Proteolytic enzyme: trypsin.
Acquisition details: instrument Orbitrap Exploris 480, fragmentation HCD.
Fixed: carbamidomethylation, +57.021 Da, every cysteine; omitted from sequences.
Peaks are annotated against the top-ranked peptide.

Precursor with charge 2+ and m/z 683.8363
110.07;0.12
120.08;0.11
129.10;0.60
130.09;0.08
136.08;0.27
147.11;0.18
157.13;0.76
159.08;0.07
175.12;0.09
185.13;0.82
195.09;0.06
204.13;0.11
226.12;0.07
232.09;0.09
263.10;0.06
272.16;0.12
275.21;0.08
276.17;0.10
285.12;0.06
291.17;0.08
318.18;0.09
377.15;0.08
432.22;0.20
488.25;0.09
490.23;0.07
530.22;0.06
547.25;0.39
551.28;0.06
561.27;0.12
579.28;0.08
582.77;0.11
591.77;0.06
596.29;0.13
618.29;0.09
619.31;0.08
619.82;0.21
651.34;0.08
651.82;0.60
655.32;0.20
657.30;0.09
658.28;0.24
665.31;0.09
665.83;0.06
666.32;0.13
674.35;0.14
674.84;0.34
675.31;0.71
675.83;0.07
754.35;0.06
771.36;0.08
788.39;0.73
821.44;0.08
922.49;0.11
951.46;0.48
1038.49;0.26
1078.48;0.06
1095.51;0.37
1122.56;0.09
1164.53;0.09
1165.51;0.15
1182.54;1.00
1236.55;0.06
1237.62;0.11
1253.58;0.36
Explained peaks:
ion	m/z
y11	1182.54
b2	185.13
a2	157.13
y7	788.39
y6	675.31
y1-H2O	129.10
y8	951.46
y5	547.25
y10	1095.51
y12	1253.58
Imm-Y	136.08
y9	1038.49
y6-NH3	658.28
y4	432.22
y1	147.11
y11-NH3	1165.51
b7-H2O	674.35
b6-H2O	561.27
b3	272.16
y2	204.13
y11-H2O^2+	582.77
y12-H2O^2+	618.29
y11-H2O	1164.53
int. SGS	232.09
y6-H2O	657.30
y3	318.18
y1-NH3	130.09
y7-NH3	771.36
b6	579.28
int. AS	159.08
a6	551.28
y10-NH3	1078.48
y12-NH3	1236.55
y5-NH3	530.22
y11^2+	591.77
Leading candidate: IASGSYLQDNNGK
Est. probability: 0.99
Modified residues: none; Precursor error: +4.1 ppm; Measured neutral mass: 1365.658 Da; Residues whose order the peaks leave open: none